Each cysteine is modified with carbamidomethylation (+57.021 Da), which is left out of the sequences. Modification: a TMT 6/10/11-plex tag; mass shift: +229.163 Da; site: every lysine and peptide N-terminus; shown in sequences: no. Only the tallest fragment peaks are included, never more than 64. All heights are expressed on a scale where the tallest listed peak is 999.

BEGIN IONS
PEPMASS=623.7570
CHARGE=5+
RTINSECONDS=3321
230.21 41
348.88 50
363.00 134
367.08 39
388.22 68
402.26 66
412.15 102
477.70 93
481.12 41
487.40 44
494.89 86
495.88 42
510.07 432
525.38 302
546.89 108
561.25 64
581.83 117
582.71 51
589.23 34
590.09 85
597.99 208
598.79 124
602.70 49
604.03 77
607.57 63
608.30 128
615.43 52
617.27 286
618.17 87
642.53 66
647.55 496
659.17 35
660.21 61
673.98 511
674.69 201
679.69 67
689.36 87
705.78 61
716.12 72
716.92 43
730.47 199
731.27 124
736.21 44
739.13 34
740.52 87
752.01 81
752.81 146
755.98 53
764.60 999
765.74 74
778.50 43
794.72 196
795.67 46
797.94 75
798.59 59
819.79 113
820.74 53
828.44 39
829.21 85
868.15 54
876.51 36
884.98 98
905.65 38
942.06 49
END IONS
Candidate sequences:
  HKPLDIALLQPHVVAQNTQEVQR with a sodium ion in place of a proton (+21.982 Da) (unlocalised) | very likely, 90%
Neutral mass: 3113.749 Da
Fragment ions: 363.00: b2(2+), 402.26: y3, 477.70: y12(3+), 510.07: y13(3+), 525.38: b5(2+), 581.83: b6(2+), 597.99: y10(2+), 617.27: b7(2+), 647.55: y11(2+), 673.98: b8(2+), 730.47: b9(2+), 740.52: b16(3+), 764.60: y13(2+), 794.72: b10(2+), 828.44: y14(2+), 884.98: y15(2+)

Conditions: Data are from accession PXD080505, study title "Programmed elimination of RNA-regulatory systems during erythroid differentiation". The study's record names Homo sapiens and Mus musculus. Conditions of this sample: material: sorted blood reticulocytes; method: TMT multiplexed, SPS-MS3 with FAIMS; fraction: BPRP fraction 03. The digestion used trypsin. Precursor fragmentation: CID. Fragment masses are of low resolution, good to about 0.5 m/z.